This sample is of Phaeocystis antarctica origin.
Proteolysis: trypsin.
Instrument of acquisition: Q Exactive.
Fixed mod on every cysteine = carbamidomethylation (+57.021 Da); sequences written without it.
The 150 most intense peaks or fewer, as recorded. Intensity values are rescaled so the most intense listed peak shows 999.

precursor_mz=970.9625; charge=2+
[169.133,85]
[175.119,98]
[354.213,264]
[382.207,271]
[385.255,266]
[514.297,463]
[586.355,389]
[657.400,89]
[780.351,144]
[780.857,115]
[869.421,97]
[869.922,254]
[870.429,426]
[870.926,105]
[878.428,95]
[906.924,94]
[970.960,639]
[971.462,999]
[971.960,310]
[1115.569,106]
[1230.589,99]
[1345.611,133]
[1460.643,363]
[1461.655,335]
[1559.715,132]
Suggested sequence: AGGPVVDDDDDKKDEPIR
Posterior probability: 0.99
Also possible: none close
Modified residues: none | Monoisotopic mass: 1939.9123 Da | Error: -1.0 ppm | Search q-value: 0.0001 | From protein: AAA+ ATPase domain-containing protein (PANT1444_LOCUS8065, A0A7S0EFJ1) | Species: Phaeocystis antarctica | Order taken from the database: A1-G2, P4-V5, D10-D14, P16-I17
Matched peaks:
- 175.12: y1
- 354.21: a5
- 382.21: b5
- 385.26: y3
- 514.30: y4
- 780.35: y13++
- 780.86: y13++ isotope
- 869.42: y15-H2O++
- 878.43: y15++
- 906.92: y16++
- 970.96: prec++
- 971.46: prec++ isotope
- 971.96: prec++ 2nd isotope
- 1115.57: y9
- 1230.59: y10
- 1345.61: y11
- 1460.64: y12
- 1461.66: y12 isotope
- 1559.72: y13